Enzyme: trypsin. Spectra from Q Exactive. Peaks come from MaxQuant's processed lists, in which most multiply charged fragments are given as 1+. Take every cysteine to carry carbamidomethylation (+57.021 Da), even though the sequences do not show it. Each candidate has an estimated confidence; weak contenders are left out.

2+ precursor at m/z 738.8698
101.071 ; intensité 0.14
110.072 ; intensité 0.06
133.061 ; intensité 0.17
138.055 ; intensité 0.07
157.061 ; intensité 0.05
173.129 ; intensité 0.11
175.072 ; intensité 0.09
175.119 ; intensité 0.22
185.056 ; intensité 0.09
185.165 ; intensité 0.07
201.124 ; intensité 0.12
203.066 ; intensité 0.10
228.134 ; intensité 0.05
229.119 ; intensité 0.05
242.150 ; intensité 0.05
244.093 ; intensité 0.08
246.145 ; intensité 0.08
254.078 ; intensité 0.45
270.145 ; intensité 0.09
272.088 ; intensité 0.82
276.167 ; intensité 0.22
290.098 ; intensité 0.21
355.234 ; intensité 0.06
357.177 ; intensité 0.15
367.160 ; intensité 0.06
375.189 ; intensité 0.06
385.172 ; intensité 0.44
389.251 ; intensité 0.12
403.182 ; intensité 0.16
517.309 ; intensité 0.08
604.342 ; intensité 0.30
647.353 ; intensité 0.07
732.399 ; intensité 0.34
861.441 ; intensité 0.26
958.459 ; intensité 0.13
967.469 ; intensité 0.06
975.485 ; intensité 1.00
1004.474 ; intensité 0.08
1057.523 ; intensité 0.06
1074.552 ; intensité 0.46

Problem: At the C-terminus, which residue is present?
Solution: Residue: arginine (R).

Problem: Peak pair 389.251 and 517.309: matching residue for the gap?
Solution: Observed 128.058, residue mass 128.059, matched to glutamine (Q).

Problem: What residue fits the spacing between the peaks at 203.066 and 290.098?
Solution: Here the gap is 87.032, a match for serine (S) with its residue mass of 87.032.

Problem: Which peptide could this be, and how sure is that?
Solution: DSSLVNEQSQITR
Probability correct: 0.99
Other contenders: none found

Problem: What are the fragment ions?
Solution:
| m/z | ion |
|---|---|
| 975.485 | y(8) |
| 272.088 | b(3)-18 |
| 1074.552 | y(9) |
| 385.172 | b(4)-18 |
| 732.399 | y(6) |
| 604.342 | y(5) |
| 861.441 | y(7) |
| 276.167 | y(2) |
| 175.119 | y(1) |
| 290.098 | b(3) |
| 403.182 | b(4) |
| 101.071 | Q immonium |
| 958.459 | y(8)-17 |
| 201.124 | SL internal |
| 389.251 | y(3) |
| 173.129 | SL-28 internal |
| 203.066 | b(2) |
| 185.056 | b(2)-18 |
| 175.072 | a(2) |
| 244.093 | NE internal |
| 517.309 | y(4) |
| 375.189 | a(4) |
| 1057.523 | y(9)-17 |
| 242.150 | QI internal |

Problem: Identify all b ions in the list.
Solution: b2, b3 and b4.

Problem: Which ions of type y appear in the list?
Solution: y1, y2, y3, y4, y5, y6, y7, y8 and y9.

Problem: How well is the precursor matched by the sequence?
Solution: m/z (calc) = 738.8681; error = +2.3 ppm.